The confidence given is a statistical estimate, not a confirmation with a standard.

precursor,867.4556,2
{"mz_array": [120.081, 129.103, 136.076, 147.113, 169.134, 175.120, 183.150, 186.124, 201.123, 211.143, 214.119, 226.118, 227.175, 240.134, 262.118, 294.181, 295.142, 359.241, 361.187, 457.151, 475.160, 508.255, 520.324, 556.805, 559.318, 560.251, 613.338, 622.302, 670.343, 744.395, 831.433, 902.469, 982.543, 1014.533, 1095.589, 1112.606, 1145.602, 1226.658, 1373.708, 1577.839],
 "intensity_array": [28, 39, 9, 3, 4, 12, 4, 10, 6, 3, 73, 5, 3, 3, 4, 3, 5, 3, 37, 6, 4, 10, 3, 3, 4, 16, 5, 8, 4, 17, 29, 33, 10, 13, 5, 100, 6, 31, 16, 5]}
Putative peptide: [Carbamidomethyl]-VGFFNPIASGQAEALR (75%); or none of these (25%)
Peaks accounted for: 175.120 y1 +R; 359.241 y3 +AL; 559.318 y5 +AE; 744.395 y7 +GQ; 831.433 y8 +S; 902.469 y9 +A; 1112.606 y11 +PI; 556.805 y11++; 1226.658 y12 +N; 1373.708 y13 +F; 214.119 b2 +[Carbamidomethyl]-VG; 361.187 b3 +F; 508.255 b4 +F; 622.302 b5 +N; 670.343 y6-NH3; 1095.589 y11-NH3; 129.103 a1; 186.124 a2; 183.150 int PI-CO; 211.143 int PI; 262.118 int FN; 295.142 int FF; 120.081 F immonium

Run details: Enzymatic digestion was performed using trypsin. Instrument and fragmentation method: Q Exactive HF, HCD.